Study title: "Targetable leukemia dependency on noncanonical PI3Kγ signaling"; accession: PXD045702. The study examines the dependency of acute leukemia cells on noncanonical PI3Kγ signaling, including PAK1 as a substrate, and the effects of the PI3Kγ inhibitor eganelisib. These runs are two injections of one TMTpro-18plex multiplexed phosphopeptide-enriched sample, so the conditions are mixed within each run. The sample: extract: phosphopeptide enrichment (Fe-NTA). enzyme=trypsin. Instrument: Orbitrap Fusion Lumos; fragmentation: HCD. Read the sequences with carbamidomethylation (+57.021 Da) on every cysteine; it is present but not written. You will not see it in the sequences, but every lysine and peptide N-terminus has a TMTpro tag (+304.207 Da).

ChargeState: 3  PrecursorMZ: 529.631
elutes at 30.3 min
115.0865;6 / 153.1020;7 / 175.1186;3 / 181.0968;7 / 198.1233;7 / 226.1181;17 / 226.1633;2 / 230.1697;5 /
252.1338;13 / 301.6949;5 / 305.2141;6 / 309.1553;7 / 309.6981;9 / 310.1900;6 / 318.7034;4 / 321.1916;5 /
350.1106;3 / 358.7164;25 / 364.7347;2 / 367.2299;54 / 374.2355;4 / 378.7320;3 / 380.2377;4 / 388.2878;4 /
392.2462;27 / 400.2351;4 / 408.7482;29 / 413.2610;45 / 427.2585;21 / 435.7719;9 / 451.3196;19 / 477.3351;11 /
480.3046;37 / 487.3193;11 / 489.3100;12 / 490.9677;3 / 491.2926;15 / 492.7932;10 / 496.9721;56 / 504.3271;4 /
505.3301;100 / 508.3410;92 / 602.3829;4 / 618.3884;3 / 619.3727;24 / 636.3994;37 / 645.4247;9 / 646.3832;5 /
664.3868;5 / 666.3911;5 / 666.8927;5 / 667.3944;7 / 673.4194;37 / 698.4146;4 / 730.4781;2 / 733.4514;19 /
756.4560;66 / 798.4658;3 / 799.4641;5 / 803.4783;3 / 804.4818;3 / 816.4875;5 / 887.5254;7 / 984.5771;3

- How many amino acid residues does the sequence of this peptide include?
  The peptide is 9 residues long.

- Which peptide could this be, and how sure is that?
  SLPAT[Phospho]PQGK
How sure: 99%
Other possibilities: n/a

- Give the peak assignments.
  b2 (505.3301), y2 (508.3410), b5-H3PO4 (756.4560), precursor-H3PO4+++ (496.9721), y4++ (367.2299), b4 (673.4194), y3 (636.3994), y5-H3PO4++ (408.7482), b1 (392.2462), y4-NH3++ (358.7164), y3-NH3 (619.3727), y4 (733.4514), y1 (451.3196), internal PQ (226.1181), a2 (477.3351), b2-H2O (487.3193), y7-H3PO4++ (492.7932), a4 (645.4247), y6-H3PO4 (887.5254), internal PQ-CO (198.1233), y3-NH3++ (310.1900), intact tag (305.2141), y5-H3PO4 (816.4875), b3 (602.3829), y3++ (318.7034), y3-H2O (618.3884), y7-H3PO4 (984.5771), internal PAT[Phospho] (350.1106), y1++ (226.1633)